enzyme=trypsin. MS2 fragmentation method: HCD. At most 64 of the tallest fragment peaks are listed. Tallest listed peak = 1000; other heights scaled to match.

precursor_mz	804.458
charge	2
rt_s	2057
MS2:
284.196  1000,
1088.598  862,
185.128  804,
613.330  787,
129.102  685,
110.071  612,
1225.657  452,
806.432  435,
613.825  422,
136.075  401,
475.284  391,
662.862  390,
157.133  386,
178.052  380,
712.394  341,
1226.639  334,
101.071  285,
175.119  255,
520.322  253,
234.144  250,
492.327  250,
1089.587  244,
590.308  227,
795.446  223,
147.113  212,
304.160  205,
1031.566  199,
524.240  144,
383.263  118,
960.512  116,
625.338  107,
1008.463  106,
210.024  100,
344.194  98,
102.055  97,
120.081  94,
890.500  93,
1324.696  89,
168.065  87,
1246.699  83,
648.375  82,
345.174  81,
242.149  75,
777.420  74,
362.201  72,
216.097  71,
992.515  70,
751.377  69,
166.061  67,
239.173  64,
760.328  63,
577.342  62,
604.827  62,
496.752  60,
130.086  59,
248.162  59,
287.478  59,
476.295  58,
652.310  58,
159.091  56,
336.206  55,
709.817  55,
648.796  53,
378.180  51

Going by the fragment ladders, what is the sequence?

Precursor m/z 804.458 at 2+ works out to 1606.901 Da neutral mass.

y ladder, starting at 19.018 for water plus a proton, read from the C-terminus:
y1 147.113: +128.095 = K
y2 234.144: +87.031 = S
y3 362.201: +128.057 = Q
y4 475.284: +113.083 = L/I
y5 590.308: +115.024 = D
y? 960.512: +370.204 = residues left unassigned
y? 1031.566: +71.054 = A
y? 1088.598: +57.032 = G
y? 1225.657: +137.059 = H
Gap between the last y ion and the whole peptide (MH+): 382.25 = residues left unassigned

b series | from N-terminus | start H+ (1.007):
b2 185.128: +184.121 = a gap (could be A + L/I, in either order)
b3 284.196: +99.068 = V
b4 383.263: +99.067 = V
b5 520.322: +137.059 = H
b6 577.342: +57.020 = G
b7 648.375: +71.033 = A
b8 777.420: +129.045 = E
b9 890.500: +113.080 = L/I
b? 1246.699: +356.199 = residues left unassigned
Gap from the last b ion to MH+ - H2O: 343.20 = residues left unassigned

Given the precursor mass, the b ion at 890.500 and the y ion at 590.308 break bonds that are 128.11 apart: K

These steps get as far as <gap 184.121>VVHGAELKDLQSK, leaving the gaps open. I and L are not distinguished.

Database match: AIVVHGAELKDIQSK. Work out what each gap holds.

AI weighs 184.121, for the gap of 184.121.
Peptide mass: 1606.904 Da (calculated).

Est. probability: 0.99
Identified fragments:
immonium Q: 101.071
immonium E: 102.055
immonium H: 110.071
y1-H2O+: 129.102
y1-NH3+: 130.086
y1+: 147.113
a2+: 157.133
b2+: 185.128
internal QS: 216.097
y2+: 234.144
internal IQ: 242.149
b3+: 284.196
y3-H2O+: 344.194
y3-NH3+: 345.174
y3+: 362.201
b4+: 383.263
y4+: 475.284
a5+: 492.327
b5+: 520.322
b6+: 577.342
y5+: 590.308
y11-NH3++: 604.827
y11++: 613.330
b7+: 648.375
y12++: 662.862
y13++: 712.394
b8+: 777.420
prec-H2O++: 795.446
b9+: 890.500
y8+: 960.512
y9+: 1031.566
y10+: 1088.598
y11+: 1225.657
b12+: 1246.699
y12+: 1324.696